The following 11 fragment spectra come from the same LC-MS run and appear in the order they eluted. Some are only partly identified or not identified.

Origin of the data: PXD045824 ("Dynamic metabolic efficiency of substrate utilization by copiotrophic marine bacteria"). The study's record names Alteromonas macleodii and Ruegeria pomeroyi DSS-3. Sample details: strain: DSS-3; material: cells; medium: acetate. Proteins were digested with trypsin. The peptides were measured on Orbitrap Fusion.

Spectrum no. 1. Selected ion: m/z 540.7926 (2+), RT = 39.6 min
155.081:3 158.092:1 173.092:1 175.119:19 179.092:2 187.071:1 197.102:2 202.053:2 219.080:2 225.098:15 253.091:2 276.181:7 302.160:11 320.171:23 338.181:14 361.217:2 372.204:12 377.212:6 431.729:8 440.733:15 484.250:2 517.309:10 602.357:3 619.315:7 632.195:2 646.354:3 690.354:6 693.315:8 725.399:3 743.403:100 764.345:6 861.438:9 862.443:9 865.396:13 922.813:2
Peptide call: ISHPEGTALR 98%
Source protein: Molybdate ABC transporter, ATP-binding protein (modC, Q5LVK4) | Position in protein: 264-273 | Neutral mass: 1079.571 Da
Peaks accounted for: y7+ at 743.403, b3-H2O+ at 320.171, y1+ at 175.119, int SH at 225.098, y8++ at 440.733, b3+ at 338.181, y7++ at 372.204, y5+ at 517.309, y8-H2O+ at 862.443, y8-H2O++ at 431.729, y7-H2O+ at 725.399, int TA-H2O at 155.081, y6+ at 646.354, int SH-CO at 197.102, y9++ at 484.250, int TA at 173.092, int EG at 187.071, y1-NH3+ at 158.092

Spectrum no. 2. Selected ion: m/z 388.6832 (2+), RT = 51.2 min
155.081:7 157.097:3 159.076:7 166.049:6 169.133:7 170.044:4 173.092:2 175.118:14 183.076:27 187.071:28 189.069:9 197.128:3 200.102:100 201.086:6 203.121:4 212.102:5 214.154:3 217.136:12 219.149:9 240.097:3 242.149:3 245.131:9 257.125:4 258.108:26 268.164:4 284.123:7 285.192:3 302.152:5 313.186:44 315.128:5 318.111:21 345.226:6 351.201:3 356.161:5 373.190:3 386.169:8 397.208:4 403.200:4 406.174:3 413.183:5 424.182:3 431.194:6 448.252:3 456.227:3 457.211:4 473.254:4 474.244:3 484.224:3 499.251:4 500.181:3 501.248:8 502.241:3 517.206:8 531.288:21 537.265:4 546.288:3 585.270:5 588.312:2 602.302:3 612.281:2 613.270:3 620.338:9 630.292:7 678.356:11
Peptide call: AQIMGEAG 35%
Neutral mass: 775.352 Da
Peaks accounted for: b2+ at 200.102, b3+ at 313.186, int GE at 187.071, b2-NH3+ at 183.076, y3-H2O+ at 258.108, int MGE at 318.111, int IM-CO at 217.136, int IM at 245.131, int MG at 189.069, b5+ at 501.248, b6+ at 630.292, int GE-CO at 159.076, int IMGE at 431.194, int EA at 201.086, int IMG at 302.152, y4-H2O+ at 315.128, a5+ at 473.254, int QI at 242.149, b6-NH3+ at 613.270, int QIM at 373.190, int QI-CO at 214.154, a3+ at 285.192, b5-NH3+ at 484.224, b6-H2O+ at 612.281, int EA-CO at 173.092

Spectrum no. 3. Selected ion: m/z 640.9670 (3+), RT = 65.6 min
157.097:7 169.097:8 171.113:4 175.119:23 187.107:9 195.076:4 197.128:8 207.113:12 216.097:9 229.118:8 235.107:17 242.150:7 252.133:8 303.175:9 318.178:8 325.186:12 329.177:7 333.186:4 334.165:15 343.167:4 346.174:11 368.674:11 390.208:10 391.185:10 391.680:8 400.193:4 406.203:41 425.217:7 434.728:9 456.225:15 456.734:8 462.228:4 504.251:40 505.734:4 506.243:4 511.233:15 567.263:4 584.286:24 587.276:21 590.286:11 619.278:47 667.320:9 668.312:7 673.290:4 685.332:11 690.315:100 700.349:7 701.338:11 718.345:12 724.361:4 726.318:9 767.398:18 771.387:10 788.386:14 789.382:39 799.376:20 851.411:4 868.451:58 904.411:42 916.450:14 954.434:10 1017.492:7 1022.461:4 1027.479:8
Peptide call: no peptide assigned
Neutral mass: 1919.879 Da

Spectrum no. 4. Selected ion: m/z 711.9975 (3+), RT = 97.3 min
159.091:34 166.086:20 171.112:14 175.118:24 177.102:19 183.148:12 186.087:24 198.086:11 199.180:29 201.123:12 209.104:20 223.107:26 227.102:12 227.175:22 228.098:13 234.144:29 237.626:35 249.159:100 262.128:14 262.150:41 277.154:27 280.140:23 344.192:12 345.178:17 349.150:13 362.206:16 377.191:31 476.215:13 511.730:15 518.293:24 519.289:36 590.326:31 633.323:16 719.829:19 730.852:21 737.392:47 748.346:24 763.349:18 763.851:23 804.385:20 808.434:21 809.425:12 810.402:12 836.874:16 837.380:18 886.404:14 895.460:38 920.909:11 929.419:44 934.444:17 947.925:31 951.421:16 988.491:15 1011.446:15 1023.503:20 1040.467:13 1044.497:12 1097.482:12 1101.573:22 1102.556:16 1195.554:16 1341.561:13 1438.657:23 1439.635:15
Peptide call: none found
Neutral mass: 2132.971 Da
Part of the spectrum fits: VPDSPPMSASAAQSAFASVSAR (3+), giving y1+ at 175.118, y5+ at 519.289, y6+ at 590.326, y7+ at 737.392, y8+ at 808.434, y9+ at 895.460, b11+ at 1040.467

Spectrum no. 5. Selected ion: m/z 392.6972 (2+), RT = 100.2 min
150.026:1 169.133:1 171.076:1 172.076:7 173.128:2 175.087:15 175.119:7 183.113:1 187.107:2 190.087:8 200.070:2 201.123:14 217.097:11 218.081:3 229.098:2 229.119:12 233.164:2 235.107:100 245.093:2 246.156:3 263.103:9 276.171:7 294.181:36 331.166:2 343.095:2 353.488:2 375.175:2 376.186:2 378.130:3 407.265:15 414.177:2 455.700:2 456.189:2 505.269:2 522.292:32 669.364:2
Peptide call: no peptide assigned
Neutral mass: 783.380 Da

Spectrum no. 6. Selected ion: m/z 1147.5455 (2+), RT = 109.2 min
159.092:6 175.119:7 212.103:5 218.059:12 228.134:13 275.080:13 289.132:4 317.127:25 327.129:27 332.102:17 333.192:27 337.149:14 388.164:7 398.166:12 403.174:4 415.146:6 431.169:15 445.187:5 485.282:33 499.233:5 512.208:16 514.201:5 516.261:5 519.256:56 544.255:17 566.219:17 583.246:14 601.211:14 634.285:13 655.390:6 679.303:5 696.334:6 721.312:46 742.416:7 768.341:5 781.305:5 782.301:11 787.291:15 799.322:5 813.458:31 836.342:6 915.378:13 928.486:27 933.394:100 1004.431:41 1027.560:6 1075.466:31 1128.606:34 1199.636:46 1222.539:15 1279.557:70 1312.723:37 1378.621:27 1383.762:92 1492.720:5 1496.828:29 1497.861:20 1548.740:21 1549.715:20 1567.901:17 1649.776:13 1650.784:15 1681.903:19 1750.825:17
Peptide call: no confident match
Neutral mass: 2293.076 Da
Part of the spectrum fits: SEPNDANAIALATVDASGLPNVR (2+), giving y1+ at 175.119, y4+ at 485.282, y6+ at 655.390, y7+ at 742.416, b8+ at 799.322, y8+ at 813.458, y9+ at 928.486, y11+ at 1128.606, y12+ at 1199.636, y13+ at 1312.723, y14+ at 1383.762

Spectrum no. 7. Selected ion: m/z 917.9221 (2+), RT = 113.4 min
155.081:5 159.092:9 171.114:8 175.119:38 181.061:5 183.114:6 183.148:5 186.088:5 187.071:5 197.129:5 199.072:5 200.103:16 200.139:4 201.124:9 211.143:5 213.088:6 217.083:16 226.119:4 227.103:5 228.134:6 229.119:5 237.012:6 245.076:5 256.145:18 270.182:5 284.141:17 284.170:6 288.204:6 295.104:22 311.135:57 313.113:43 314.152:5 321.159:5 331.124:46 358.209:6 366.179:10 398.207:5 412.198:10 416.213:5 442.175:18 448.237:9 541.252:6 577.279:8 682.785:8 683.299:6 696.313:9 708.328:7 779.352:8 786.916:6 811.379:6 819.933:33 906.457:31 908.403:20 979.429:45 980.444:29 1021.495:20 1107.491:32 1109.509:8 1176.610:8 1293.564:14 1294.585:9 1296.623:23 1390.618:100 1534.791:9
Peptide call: not identified
Neutral mass: 1833.830 Da

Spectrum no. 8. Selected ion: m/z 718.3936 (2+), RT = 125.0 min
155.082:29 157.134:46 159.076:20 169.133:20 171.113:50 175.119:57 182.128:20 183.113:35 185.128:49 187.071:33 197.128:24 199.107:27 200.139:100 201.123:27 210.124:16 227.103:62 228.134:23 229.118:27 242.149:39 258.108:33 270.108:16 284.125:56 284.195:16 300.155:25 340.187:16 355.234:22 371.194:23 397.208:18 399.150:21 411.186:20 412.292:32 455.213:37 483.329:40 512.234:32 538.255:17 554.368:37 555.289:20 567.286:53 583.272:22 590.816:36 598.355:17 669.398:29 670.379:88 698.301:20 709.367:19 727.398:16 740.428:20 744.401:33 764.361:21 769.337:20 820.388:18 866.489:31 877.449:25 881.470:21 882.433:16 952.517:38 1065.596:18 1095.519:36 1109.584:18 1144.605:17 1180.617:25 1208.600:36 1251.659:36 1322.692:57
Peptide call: unassigned
Neutral mass: 1434.773 Da

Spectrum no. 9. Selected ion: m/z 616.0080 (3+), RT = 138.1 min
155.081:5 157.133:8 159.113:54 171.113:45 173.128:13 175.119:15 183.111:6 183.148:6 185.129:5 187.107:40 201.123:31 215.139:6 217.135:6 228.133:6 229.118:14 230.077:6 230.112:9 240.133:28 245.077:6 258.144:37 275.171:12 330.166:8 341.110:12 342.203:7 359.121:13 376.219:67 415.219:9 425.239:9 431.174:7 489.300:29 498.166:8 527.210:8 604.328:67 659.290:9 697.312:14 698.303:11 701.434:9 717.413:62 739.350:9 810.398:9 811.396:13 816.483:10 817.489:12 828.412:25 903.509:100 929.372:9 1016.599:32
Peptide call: unidentified
Neutral mass: 1845.002 Da

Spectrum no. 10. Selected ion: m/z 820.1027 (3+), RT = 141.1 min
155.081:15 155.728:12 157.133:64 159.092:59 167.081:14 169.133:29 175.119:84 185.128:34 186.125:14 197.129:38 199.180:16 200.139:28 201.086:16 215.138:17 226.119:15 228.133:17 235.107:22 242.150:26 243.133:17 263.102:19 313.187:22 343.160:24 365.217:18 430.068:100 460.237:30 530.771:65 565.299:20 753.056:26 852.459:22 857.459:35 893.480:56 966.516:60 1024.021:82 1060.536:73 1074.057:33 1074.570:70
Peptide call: ALQVDFAGLLEAAEAADRIDTLR 90%
Source protein: DNA binding protein, putative (SPO0141, Q5LWU4) | Position in protein: 62-84 | Neutral mass: 2457.286 Da
Peaks accounted for: y1+ at 175.119, y19++ at 1024.021, a2+ at 157.133, y18++ at 966.516, y16++ at 857.459, b2+ at 185.128, int AGL at 242.150, int QVD at 343.160, b3+ at 313.187, y3-H2O++ at 186.125

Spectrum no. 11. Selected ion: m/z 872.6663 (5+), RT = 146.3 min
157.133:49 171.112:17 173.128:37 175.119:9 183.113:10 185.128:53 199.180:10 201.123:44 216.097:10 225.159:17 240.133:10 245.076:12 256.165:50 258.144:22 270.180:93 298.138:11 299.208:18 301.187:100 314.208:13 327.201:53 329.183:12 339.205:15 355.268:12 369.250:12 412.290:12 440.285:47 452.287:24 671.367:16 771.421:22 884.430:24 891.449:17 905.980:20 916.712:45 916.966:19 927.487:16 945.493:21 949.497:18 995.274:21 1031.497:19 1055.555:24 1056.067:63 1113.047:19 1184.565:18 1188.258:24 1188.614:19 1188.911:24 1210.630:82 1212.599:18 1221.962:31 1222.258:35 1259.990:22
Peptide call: unknown
Neutral mass: 4358.295 Da